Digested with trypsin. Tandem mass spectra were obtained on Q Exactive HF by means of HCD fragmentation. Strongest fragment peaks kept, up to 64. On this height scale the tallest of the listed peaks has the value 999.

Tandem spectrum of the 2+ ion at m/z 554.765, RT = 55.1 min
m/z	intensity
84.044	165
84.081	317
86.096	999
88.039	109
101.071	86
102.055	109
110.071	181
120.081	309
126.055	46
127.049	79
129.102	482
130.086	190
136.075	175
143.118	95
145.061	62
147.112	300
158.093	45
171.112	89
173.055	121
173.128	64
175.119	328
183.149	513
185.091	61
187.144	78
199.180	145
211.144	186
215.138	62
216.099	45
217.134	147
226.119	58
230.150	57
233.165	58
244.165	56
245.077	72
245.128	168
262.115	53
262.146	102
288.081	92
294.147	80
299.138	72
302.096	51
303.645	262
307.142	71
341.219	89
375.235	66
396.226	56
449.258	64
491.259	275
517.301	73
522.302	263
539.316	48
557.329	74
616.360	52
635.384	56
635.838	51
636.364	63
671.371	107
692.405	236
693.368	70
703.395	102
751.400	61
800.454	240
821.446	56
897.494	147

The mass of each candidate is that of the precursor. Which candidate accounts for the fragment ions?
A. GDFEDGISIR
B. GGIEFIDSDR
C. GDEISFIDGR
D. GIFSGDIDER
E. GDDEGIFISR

E, peptide GDDEGIFISR.

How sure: 99%
Annotated peaks:
y1	175.119
y3	375.235
y4	522.302
y5	635.384
y6	692.405
y7	821.446
b2	173.055
b3	288.081
y1-NH3	158.093
a2	145.061
DEG internal	302.096
imm. E-H2O	84.044
imm. L/I	86.096
imm. D	88.039
imm. E	102.055
imm. F	120.081